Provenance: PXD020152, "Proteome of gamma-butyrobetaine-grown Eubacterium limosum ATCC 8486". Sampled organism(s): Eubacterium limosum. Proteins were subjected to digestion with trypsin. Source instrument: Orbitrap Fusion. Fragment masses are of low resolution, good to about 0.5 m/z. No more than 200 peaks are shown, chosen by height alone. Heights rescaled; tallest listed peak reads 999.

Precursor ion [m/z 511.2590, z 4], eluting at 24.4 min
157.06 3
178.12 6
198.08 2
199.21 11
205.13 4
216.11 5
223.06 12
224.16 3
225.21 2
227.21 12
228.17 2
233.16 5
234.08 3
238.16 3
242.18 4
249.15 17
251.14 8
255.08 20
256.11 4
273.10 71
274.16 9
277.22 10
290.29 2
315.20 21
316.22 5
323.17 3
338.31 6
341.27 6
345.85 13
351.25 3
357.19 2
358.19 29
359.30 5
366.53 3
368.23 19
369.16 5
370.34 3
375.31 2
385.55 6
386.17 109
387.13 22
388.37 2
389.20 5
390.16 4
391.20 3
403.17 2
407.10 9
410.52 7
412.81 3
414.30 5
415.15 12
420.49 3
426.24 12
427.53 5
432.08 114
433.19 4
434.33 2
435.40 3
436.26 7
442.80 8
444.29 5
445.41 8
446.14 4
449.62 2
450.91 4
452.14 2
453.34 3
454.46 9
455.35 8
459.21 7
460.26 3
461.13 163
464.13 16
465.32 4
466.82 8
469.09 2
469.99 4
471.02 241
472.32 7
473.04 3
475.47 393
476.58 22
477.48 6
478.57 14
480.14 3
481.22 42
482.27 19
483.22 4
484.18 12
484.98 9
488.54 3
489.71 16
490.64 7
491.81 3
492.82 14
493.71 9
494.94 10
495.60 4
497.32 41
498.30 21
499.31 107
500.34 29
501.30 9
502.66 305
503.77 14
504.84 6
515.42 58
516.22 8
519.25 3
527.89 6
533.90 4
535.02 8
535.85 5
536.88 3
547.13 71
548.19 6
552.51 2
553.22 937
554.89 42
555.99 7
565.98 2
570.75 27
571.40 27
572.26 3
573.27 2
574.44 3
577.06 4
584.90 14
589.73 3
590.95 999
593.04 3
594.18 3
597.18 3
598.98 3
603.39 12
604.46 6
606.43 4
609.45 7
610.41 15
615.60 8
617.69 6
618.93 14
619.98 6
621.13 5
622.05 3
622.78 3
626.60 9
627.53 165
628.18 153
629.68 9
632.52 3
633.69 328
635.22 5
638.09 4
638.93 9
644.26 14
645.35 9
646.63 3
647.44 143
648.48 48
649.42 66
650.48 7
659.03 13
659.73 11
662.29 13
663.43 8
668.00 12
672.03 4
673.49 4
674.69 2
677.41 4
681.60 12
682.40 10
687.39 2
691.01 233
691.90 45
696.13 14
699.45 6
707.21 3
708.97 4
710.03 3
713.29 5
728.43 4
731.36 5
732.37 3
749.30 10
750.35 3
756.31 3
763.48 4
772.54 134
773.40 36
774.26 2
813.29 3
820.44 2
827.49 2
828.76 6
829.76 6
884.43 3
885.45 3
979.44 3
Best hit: GSQLIYSGQSHGHVFEPAK (0.99)
Calculated monoisotopic mass: 2041.0017 Da | Mass error: +2.5 ppm | Share of listed intensity explained: 60% | Backbone bonds with an ion: 8 of 18 | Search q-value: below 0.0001 | Residues the ladder does not order: G1-S2, G8-Q9, S10-E16, P17-K19
Ions assigned: 590.95 (y16+++ or y5), 553.22 (y15+++), 633.69 (y17+++), 691.01 (y13++), 627.53 (y17-H2O+++), 461.13 (y13+++), 647.44 (y12++), 772.54 (y14++), 432.08 (y12+++), 386.17 (b4), 499.31 (b5), 273.10 (b3), 515.42 (y14+++), 554.89 (y10++), 481.22 (b5-H2O), 500.34 (b5 isotope), 358.19 (a4), 387.13 (b4 isotope), 315.20 (y3), 255.08 (b3-H2O)